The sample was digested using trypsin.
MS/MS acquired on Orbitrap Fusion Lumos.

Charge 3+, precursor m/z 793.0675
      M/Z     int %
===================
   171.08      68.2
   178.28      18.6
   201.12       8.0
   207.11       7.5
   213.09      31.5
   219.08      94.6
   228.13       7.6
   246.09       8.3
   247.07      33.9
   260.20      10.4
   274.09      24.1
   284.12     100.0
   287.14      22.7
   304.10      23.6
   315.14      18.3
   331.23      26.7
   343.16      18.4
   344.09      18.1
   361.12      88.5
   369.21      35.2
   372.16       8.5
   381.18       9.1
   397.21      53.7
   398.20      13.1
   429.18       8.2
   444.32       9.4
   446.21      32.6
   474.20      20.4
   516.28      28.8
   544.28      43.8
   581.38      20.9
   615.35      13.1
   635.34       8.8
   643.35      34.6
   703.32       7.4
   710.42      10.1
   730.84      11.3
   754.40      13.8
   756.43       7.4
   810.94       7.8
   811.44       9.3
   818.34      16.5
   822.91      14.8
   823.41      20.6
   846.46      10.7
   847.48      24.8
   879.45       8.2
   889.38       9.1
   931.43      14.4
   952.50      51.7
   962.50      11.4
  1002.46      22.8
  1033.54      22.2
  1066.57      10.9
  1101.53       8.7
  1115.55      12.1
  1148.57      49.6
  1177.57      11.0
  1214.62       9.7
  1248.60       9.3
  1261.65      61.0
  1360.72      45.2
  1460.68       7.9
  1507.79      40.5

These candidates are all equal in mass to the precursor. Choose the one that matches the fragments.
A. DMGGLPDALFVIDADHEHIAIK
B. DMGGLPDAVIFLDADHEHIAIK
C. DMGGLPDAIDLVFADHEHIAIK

DMGGLPDALFVIDADHEHIAIK, labeled A. b and y ions matched in the spectrum: 20 for A, 17 for B and 17 for C.

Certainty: confident
Fragment annotation:
213.09	int PD
219.08	a2
228.13	int GGL
246.09	int MGG
247.07	b2
260.20	y2
284.12	int PDA
304.10	b3
331.23	y3
361.12	b4
397.21	int LPDA
444.32	y4
446.21	a5
474.20	b5
544.28	int PDALF
581.38	y5
643.35	int PDALFV
710.42	y6
754.40	y13 2+
810.94	y14 2+
811.44	y14 2+ isotope
846.46	y15 2+
847.48	y7
952.50	y17 2+
962.50	y8
1033.54	y9
1148.57	y10
1261.65	y11
1360.72	y12
1507.79	y13